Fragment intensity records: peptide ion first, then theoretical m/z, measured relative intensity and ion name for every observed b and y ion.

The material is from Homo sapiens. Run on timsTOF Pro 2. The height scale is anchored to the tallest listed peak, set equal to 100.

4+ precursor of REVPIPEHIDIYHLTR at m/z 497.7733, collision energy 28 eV
[276.167, 59] "y2", [346.708, 67] "b6²⁺", [385.219, 72] "b3", [389.251, 100] "y3", [459.246, 50] "y7²⁺"
[479.759, 45] "b8²⁺", [482.272, 15] "b4", [515.788, 60] "y8²⁺", [526.310, 43] "y4", [536.301, 37] "b9²⁺"
[584.317, 78] "y9²⁺", [593.814, 44] "b10²⁺", [595.356, 52] "b5", [648.838, 36] "y10²⁺", [650.356, 45] "b11²⁺"
[689.373, 20] "y5", [697.365, 47] "y11²⁺", [802.433, 42] "y13²⁺", [802.457, 46] "y6", [821.452, 19] "b7"
[917.484, 83] "y7", [1030.568, 28] "y8", [1167.627, 16] "y9", [1296.670, 28] "y10"

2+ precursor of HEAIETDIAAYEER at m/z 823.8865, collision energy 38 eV
[267.109, 66] "b2", [433.204, 63] "y3", [451.230, 91] "b4", [580.273, 83] "b5", [596.267, 100] "y4"
[681.320, 47] "b6", [738.342, 96] "y6", [796.347, 40] "b7", [851.426, 52] "y7", [909.431, 79] "b8"
[966.453, 62] "y8", [1051.505, 72] "b10", [1067.500, 48] "y9", [1196.543, 47] "y10", [1214.569, 72] "b11"
[1309.627, 30] "y11", [1380.664, 72] "y12", [1472.654, 45] "b13", [1509.707, 40] "y13"

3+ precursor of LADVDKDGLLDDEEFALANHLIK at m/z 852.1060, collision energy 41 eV
[300.155, 33] "b3", [404.756, 50] "y7²⁺", [464.243, 33] "b9²⁺", [514.251, 27] "b5", [578.330, 36] "y10²⁺"
[624.383, 31] "y5", [635.812, 42] "b12²⁺", [642.851, 38] "y11²⁺", [695.420, 86] "y6", [700.333, 49] "b13²⁺"
[757.373, 30] "b7", [757.878, 41] "y13²⁺", [764.854, 76] "b14²⁺", [808.504, 61] "y7", [814.394, 18] "b8"
[814.420, 51] "y14²⁺", [838.388, 35] "b15²⁺", [879.541, 100] "y8", [899.473, 56] "y16²⁺", [927.478, 25] "b9"
[1026.609, 34] "y9", [1040.562, 62] "b10", [1078.547, 48] "y19²⁺", [1091.519, 35] "b20²⁺", [1148.061, 57] "b21²⁺"
[1155.589, 29] "b11", [1155.652, 22] "y10", [1185.595, 32] "y21²⁺", [1204.603, 26] "b22²⁺", [1221.113, 23] "y22²⁺"
[1270.616, 26] "b12", [1399.659, 23] "b13", [1675.770, 8] "b15"

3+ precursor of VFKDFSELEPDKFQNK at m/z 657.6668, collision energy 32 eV
[438.732, 100] "y7²⁺", [490.266, 46] "b4", [536.283, 48] "y4", [559.796, 55] "y9²⁺", [596.798, 52] "b10²⁺"
[798.881, 53] "y13²⁺", [853.409, 79] "b7", [862.928, 39] "y14²⁺", [876.457, 33] "y7", [936.462, 45] "y15²⁺"
[966.493, 32] "b8", [1582.779, 19] "b13"